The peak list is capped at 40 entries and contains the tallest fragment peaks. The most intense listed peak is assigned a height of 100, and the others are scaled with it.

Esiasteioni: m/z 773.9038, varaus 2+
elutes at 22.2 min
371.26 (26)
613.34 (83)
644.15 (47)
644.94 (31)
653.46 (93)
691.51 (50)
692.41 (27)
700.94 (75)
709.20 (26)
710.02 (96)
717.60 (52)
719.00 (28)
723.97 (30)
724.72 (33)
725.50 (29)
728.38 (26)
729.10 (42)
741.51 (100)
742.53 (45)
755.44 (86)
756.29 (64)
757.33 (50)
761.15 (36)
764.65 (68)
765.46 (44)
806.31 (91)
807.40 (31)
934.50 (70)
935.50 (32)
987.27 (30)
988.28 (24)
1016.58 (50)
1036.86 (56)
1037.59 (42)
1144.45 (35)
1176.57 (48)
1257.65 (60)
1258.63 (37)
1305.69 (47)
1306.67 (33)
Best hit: LKEC[Carbamidomethyl]C[Carbamidomethyl]DKPLLE[Methyl]K, fairly confident
Modified residues: carbamidomethylation on C4, carbamidomethylation on C5 and methylation on E11; Formula: C66H115N17O21S2; Precursor error: +2.3 ppm; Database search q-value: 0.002; Species: Bos taurus; Order not fixed by the main ion series: C5-D6, P8-L9, E11-K12
Labelled peaks:
371.26 (26) "b3"
613.34 (83) "y5"
644.15 (47) "?"
644.94 (31) "?"
653.46 (93) "y10(2+)"
691.51 (50) "?"
692.41 (27) "?"
700.94 (75) "?"
709.20 (26) "?"
710.02 (96) "?"
717.60 (52) "y11(2+)"
719.00 (28) "?"
723.97 (30) "?"
724.72 (33) "?"
725.50 (29) "?"
728.38 (26) "?"
729.10 (42) "?"
741.51 (100) "y6"
742.53 (45) "y6+i"
755.44 (86) "?"
756.29 (64) "?"
757.33 (50) "?"
761.15 (36) "?"
764.65 (68) "precursor-H2O(2+)"
765.46 (44) "?"
806.31 (91) "b6"
807.40 (31) "b6+i"
934.50 (70) "b7"
935.50 (32) "b7+i"
987.27 (30) "?"
988.28 (24) "?"
1016.58 (50) "y8"
1036.86 (56) "?"
1037.59 (42) "?"
1144.45 (35) "b9"
1176.57 (48) "y9"
1257.65 (60) "b10"
1258.63 (37) "b10+i"
1305.69 (47) "y10"
1306.67 (33) "y10+i"

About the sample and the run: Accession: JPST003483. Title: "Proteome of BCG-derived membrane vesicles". The origin of the sample is Mycobacterium tuberculosis variant bovis BCG. Conditions of this sample: strain: BCG; material: membrane vesicles; extract: SDS-PAGE in-gel tryptic digest. The peptides result from digestion with trypsin. Instrument for these spectra: LTQ Orbitrap Velos Pro. Fragment m/z values are accurate only to about 0.5.